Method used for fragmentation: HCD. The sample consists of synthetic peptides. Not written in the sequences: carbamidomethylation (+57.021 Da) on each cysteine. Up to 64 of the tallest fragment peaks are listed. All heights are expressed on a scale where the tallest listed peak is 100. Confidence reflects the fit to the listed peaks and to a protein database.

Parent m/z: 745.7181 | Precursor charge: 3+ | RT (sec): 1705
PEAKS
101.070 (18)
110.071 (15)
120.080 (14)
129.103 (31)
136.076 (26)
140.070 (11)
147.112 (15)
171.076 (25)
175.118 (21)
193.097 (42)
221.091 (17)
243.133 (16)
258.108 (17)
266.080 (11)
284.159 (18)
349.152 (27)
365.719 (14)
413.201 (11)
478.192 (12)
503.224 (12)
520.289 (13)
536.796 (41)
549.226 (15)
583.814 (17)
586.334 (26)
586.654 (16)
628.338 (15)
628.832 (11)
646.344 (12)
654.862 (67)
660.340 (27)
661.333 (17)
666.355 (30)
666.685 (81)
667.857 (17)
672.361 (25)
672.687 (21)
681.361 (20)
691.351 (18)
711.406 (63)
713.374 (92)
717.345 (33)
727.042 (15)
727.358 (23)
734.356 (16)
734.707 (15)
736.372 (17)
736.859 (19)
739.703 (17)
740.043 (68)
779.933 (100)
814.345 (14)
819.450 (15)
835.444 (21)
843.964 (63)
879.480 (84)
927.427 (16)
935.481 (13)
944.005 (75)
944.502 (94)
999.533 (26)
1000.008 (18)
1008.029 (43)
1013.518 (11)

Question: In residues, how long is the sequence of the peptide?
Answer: The peptide has 20 residues.

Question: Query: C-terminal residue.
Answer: R (arginine).

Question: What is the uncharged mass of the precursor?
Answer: First m/z − 1.00728, then × 3: 2234.132 Da.

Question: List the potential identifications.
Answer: {"GYQEAQHLHVGGLDRLQSAR": "confident, 99%"}

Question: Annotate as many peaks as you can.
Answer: 101.070 (imm(Q)); 110.071 (imm(H)); 136.076 (imm(Y)); 175.118 (y1); 193.097 (a2); 221.091 (b2); 258.108 (internal-QE); 349.152 (b3); 365.719 (y6 2+); 478.192 (b4); 536.796 (y10 2+); 549.226 (b5); 586.334 (y11 2+); 646.344 (y12-NH3 2+); 654.862 (y12 2+); 711.406 (y13 2+); 739.703 (parent-H2O 3+); 740.043 (parent-NH3 3+); 779.933 (y14 2+); 814.345 (b7); 835.444 (y15-NH3 2+); 843.964 (y15 2+); 879.480 (y16 2+); 927.427 (b8); 935.481 (y17-NH3 2+); 944.005 (y17 2+); 944.502 (y17 2+ 13C); 999.533 (y18-NH3 2+); 1008.029 (y18 2+)

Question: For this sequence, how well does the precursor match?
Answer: Since the calculated m/z is 745.7174, the error works out to +0.9 ppm.

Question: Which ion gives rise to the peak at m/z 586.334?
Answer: Peak m/z 586.334 -> y11 2+: the last 11 residues (VGGLDRLQSAR), charge 2+.

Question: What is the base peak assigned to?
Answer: The annotation at m/z 779.933 is y14 2+, which stands for the last 14 residues (HLHVGGLDRLQSAR), charge 2+.